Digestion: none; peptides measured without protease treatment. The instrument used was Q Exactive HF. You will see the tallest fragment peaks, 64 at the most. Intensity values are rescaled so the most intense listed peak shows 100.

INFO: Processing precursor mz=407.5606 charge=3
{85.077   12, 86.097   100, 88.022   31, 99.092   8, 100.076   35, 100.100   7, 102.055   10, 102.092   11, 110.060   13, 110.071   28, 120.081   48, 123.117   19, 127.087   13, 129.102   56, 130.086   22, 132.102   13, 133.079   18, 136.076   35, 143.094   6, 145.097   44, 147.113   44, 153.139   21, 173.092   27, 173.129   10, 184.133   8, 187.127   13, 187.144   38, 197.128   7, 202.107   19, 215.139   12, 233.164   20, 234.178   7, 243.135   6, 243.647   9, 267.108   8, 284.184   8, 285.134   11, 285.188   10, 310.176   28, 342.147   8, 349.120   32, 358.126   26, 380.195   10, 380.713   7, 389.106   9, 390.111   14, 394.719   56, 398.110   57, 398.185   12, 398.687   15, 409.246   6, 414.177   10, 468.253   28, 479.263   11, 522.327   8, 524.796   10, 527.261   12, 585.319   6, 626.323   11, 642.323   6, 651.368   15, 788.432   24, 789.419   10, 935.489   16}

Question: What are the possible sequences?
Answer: ATIFHELVYK (99%)

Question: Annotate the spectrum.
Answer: 147.113 y1+, 310.176 y2+, 409.246 y3+, 522.327 y4+, 651.368 y5+, 788.432 y6+, 394.719 y6++, 468.253 y7++, 524.796 y8++, 173.092 b2+, 129.102 y1-H2O+, 130.086 y1-NH3+, 145.097 a2+, 187.144 internal TI-CO, 197.128 internal TI-H2O, 215.139 internal TI, 243.135 internal EL, 267.108 internal HE, 285.134 internal FH, 380.195 internal HEL, 414.177 internal FHE, 479.263 internal HELV, 527.261 internal IFHE, 86.097 Imm-L/I, 102.055 Imm-E, 110.071 Imm-H, 120.081 Imm-F, 136.076 Imm-Y

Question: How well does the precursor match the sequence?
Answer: Against the calculated m/z of 407.5606, the error is -0.1 ppm.

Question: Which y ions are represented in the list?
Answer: y1, y2, y3, y4, y5, y6, y7 and y8.

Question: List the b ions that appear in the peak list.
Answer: b2.